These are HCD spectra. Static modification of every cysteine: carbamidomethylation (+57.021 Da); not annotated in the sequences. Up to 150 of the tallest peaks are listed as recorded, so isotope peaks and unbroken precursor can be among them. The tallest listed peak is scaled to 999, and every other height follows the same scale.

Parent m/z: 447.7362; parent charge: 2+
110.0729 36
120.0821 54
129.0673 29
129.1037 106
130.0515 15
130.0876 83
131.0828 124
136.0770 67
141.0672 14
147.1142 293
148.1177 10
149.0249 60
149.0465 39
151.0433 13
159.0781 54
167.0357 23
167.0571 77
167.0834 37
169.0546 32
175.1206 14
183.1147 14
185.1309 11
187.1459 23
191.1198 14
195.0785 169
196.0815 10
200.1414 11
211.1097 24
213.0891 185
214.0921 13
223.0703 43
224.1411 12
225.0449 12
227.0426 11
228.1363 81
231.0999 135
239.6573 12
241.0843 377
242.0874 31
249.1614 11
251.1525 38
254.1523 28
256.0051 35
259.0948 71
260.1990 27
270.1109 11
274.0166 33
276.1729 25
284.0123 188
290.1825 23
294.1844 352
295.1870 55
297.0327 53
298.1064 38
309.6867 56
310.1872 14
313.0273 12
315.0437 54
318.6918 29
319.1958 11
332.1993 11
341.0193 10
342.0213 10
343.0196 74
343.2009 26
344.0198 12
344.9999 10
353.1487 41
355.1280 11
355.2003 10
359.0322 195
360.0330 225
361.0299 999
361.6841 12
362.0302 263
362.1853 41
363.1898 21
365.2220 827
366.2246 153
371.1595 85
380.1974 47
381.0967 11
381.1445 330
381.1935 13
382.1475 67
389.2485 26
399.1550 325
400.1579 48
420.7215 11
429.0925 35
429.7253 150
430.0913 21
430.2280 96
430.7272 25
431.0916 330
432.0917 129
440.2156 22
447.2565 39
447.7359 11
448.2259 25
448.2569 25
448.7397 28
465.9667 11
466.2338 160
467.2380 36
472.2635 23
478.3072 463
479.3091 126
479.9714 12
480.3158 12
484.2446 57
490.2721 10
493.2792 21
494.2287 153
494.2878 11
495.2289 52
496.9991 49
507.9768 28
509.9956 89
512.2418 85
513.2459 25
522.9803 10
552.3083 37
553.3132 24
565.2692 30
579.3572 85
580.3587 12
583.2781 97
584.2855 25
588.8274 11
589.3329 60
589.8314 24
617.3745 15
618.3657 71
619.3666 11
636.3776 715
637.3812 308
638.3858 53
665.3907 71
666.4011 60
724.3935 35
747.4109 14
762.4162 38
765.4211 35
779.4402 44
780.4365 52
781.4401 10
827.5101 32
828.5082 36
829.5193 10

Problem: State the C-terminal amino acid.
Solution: Lysine (K).

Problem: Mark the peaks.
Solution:
147.11 y1
294.18 y2
365.22 y3
478.31 y4
239.66 y4 2+
579.36 y5
290.18 y5 2+
636.38 y6
318.69 y6 2+
765.42 y7
259.09 b2
129.10 y1-H2O
130.09 y1-NH3
276.17 y2-H2O
618.37 y6-H2O
309.69 y6-H2O 2+
747.41 y7-H2O
241.08 b2-H2O
298.11 b3-H2O
399.16 b4-H2O
512.24 b5-H2O
583.28 b6-H2O
231.10 a2
447.74 parent 2+
131.08 internal-GT-CO
141.07 internal-GT-H2O
159.08 internal-GT
185.13 internal-IA
332.20 internal-IAF
343.20 internal-GTIA
120.08 immonium F
148.12 y1 13C
242.09 b2-H2O 13C
295.19 y2 13C
310.19 y6-H2O 2+ 13C
319.20 y6 2+ 13C
366.22 y3 13C
400.16 b4-H2O 13C
479.31 y4 13C
480.32 y4 13C2
513.25 b5-H2O 13C
580.36 y5 13C
584.29 b6-H2O 13C
619.37 y6-H2O 13C
637.38 y6 13C
638.39 y6 13C2

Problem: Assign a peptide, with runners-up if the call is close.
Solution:
* EEGTIAFK: near certain

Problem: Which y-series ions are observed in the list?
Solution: y1, y2, y3, y4, y5, y6 and y7.

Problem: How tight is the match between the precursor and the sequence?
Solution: Calc. m/z 447.7320, error +9.4 ppm.

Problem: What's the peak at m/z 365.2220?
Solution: The ion y3 accounts for m/z 365.2220: the last 3 residues (AFK), charge 1+.

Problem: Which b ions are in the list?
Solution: b2.